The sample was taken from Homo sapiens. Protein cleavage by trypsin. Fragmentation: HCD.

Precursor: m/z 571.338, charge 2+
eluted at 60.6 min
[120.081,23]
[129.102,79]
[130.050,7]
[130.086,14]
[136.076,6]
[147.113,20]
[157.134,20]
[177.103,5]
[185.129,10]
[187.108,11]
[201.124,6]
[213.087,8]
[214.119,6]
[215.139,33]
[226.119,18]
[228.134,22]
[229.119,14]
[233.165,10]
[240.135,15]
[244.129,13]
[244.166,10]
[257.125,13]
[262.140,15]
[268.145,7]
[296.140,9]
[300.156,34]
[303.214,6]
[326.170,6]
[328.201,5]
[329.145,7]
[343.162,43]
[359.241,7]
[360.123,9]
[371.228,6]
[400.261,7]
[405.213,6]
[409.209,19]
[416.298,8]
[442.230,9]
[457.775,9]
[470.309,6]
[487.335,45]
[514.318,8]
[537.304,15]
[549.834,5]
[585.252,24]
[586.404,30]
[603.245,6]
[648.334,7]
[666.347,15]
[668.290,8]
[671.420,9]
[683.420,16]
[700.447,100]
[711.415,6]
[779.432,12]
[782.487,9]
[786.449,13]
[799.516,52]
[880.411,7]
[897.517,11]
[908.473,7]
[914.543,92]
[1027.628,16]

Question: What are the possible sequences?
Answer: [Carbamyl]-ALDVNVALRK, 99%

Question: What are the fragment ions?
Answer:
- 129.102: y1-H2O
- 130.086: y1-NH3
- 147.113: y1
- 157.134: AL-CO internal
- 185.129: AL internal
- 201.124: LD-CO internal
- 214.119: VN internal
- 228.134: b2
- 229.119: LD internal
- 303.214: y2
- 329.145: DVN internal
- 343.162: b3
- 400.261: y7^2
- 416.298: y3
- 442.230: b4
- 457.775: y8^2
- 470.309: y4-NH3
- 487.335: y4
- 514.318: y9^2
- 586.404: y5
- 683.420: y6-NH3
- 700.447: y6
- 782.487: y7-NH3
- 799.516: y7
- 897.517: y8-NH3
- 914.543: y8
- 1027.628: y9

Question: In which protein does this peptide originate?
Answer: Retinol-binding protein 1 (RBP1, P09455), residues 23 to 32.

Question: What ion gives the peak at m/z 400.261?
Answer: The signal at m/z 400.261 is annotated y7^2: the last 7 residues (VNVALRK), charge 2+.

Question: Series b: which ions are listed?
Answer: b2, b3 and b4.